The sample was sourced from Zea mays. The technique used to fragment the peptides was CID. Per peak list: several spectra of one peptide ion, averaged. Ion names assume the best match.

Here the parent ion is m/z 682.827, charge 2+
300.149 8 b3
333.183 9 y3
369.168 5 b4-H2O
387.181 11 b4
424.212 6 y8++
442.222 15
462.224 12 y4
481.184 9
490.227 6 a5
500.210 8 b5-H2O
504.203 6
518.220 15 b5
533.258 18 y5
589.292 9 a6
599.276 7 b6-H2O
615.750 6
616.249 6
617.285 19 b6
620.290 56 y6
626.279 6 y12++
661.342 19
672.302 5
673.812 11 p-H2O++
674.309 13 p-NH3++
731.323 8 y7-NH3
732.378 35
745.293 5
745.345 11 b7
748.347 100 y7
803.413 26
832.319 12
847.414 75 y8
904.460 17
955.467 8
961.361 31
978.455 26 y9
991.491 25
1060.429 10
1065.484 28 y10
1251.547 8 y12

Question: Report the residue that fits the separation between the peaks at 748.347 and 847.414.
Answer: Delta = 99.067; match: valine (V) (residue mass 99.068).

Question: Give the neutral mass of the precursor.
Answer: 1363.639 Da, from (m/z − 1.00728) × 2.

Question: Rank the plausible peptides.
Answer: LGESMVQSAEGTR (confidence 99%)

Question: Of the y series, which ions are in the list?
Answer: y3, y4, y5, y6, y7, y8, y9, y10 and y12.

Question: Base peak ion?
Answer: You are looking at y7 at m/z 748.347, which corresponds to the last 7 residues (QSAEGTR), charge 1+.

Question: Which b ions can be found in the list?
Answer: b3, b4, b5, b6 and b7.